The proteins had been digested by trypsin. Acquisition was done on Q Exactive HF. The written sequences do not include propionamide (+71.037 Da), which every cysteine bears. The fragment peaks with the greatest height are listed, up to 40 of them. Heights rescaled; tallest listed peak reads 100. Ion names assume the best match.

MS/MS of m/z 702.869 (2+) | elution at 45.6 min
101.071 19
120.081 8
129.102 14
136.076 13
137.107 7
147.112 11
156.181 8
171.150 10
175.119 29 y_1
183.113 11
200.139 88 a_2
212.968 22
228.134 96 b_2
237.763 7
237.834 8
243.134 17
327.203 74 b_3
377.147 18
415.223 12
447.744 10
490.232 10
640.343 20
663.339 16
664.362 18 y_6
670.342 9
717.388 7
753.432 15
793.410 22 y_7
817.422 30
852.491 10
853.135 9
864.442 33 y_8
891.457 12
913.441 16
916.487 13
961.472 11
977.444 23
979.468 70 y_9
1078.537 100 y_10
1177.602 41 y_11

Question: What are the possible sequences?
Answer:
- NLVVDAETTSSLR | near certain

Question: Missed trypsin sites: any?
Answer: No.